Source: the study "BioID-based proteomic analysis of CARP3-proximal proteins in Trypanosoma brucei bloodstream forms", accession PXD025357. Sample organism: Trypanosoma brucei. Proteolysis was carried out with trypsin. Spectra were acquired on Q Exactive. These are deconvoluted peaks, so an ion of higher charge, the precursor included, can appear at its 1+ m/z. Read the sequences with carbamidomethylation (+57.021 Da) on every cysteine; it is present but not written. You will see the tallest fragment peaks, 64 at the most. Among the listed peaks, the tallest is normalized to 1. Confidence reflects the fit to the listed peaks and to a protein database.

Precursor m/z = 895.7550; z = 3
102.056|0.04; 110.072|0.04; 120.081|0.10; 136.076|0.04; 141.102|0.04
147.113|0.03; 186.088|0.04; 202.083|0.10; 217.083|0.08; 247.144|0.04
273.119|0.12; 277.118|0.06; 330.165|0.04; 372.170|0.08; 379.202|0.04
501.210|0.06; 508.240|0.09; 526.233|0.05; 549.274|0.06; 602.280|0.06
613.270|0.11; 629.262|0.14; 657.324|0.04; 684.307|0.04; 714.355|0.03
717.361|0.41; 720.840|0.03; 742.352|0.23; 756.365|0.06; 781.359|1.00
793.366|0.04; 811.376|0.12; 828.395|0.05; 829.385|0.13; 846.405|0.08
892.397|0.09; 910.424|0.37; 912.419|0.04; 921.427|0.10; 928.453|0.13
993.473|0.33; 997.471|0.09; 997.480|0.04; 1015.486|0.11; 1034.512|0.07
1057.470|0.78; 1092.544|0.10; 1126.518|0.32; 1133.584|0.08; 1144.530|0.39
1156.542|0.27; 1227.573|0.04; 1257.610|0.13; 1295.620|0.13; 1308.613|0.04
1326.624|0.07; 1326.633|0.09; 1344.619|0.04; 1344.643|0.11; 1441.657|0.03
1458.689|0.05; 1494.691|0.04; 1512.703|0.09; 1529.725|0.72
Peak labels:
147.113	y1+ +K
379.202	y3+ +MT
526.233	y4+ +M(+15.99)
613.270	y5+ +S
684.307	y6+ +A
781.359	y7+ +P
1057.470	y9+ +FE
1156.542	y10+ +V
1227.573	y11+ +A
372.170	b3+ +AYH
501.210	b4+ +E
629.262	b5+ +Q
742.352	b6+ +L
829.385	b7+ +S
928.453	b8+ +V
1015.486	b9+ +S
1144.530	b10+ +E
1257.610	b11+ +I
1344.643	b12+ +S
1458.689	b13+ +N
1529.725	b14+ +A
549.274	y5-CH4SO+
717.361	y7-CH4SO+
846.405	y8-CH4SO+
892.397	y8-H2O+
993.473	y9-CH4SO+
1092.544	y10-CH4SO+
811.376	b7-H2O+
997.471	b9-H2O+
1126.518	b10-H2O+
1326.633	b12-H2O+
1441.657	b13-NH3+
720.840	b13-H2O++
1512.703	b14-NH3+
756.365	b14-H2O++
714.355	a6+
186.088	internal NA
202.083	internal SN
217.083	internal SE
247.144	internal VF
273.119	internal SNA
277.118	internal FE
330.165	internal SEI
102.056	imm. E
110.072	imm. H
120.081	imm. F
136.076	imm. Y
Top candidate: AYHEQLSVSEISNAVFEPASM(+15.99)MTK - 90% / AYHEQLSVSEISNAVFEPASMM(+15.99)TK - 10%
These differ only in where the modification sits.
Mods: oxidation on M21
Precursor mass error: -1.1 ppm
Bonds covered: 19 of 23
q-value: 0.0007
Protein match: Tubulin alpha chain (TB927.1.2340, Q4GYY5)
Protein's organism: Trypanosoma brucei
Measured neutral mass: 2684.243 Da